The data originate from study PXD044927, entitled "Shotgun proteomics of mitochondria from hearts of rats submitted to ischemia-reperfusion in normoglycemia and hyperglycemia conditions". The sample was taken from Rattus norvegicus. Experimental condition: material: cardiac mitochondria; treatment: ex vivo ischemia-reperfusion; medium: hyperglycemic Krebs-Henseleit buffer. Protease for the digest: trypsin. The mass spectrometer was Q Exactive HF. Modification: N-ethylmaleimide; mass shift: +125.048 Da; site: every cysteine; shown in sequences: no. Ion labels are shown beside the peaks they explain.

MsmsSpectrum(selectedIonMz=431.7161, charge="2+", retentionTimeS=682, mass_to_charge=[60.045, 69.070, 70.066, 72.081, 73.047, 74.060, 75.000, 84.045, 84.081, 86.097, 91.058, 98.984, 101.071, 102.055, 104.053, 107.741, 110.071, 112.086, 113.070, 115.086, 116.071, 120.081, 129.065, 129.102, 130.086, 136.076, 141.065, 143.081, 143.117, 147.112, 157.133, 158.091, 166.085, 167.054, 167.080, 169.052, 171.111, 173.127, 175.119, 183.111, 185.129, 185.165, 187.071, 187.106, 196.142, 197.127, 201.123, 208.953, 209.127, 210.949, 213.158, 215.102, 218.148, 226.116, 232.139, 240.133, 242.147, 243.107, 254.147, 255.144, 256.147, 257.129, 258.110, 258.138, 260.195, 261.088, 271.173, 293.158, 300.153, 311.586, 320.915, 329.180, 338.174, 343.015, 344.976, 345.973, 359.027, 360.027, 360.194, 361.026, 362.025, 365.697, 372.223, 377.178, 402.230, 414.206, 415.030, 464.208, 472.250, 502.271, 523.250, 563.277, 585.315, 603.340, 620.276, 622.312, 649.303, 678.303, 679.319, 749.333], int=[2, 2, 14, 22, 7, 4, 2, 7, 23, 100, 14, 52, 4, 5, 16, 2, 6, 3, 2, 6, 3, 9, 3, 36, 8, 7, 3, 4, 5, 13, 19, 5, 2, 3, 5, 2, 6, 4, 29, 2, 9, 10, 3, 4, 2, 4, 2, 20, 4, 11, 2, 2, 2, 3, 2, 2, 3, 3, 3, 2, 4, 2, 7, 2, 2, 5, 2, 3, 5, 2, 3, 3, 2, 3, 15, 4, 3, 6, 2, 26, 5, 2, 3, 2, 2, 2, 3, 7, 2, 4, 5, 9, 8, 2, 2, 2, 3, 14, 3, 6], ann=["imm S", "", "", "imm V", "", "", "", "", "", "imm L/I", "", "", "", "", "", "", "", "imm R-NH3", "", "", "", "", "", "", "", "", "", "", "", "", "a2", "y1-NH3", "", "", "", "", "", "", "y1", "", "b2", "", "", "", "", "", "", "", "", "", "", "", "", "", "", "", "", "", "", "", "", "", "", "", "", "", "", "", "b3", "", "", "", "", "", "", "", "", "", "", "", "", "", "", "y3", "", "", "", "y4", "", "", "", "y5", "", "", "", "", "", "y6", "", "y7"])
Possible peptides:
- IADVSSDR - 0.99
Modified residues: none; Molecular formula: C34H59N11O15; Cleavages seen: 6 of 7; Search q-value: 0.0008; Precursor neutral mass: 861.418 Da